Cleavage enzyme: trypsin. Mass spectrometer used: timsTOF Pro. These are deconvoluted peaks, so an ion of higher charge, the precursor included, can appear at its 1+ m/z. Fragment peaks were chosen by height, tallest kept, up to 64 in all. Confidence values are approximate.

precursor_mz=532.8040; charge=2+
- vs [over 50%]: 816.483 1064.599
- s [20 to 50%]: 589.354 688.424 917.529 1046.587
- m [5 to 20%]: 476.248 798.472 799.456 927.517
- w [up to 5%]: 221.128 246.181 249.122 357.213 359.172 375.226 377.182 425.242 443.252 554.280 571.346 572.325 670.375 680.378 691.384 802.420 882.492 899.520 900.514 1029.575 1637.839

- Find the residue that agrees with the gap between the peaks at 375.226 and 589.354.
  The interval measures 214.128 and matches lysine (K) with hydroxyisobutyrylation, residue mass 214.132.

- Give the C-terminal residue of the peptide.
  Lysine, i.e. K.

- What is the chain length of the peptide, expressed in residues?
  The peptide is 8 residues long.

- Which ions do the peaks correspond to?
    221.128 a2
  246.181 y2
  249.122 b2
  357.213 y3-H2O
  359.172 b3-H2O
  375.226 y3
  377.182 b3
  425.242 internal VK[hydroxyisobutyryl]E-H2O
  443.252 internal VK[hydroxyisobutyryl]E
  476.248 b4
  571.346 y4-H2O
  572.325 y4-NH3
  589.354 y4
  688.424 y5
  798.472 y6-H2O
  799.456 y6-NH3
  816.483 y6
  899.520 y7-H2O
  917.529 y7
  1064.599 precursor

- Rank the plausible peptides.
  {"FTQVK[hydroxyisobutyryl]EVK": "highly likely"}

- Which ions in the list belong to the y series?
  y2, y3, y4, y5, y6 and y7.

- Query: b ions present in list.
  b2, b3 and b4.

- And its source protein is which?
  Glutathione reductase, mitochondrial (Gsr, P47791), residues 270 to 277.

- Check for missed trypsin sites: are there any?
  None were missed.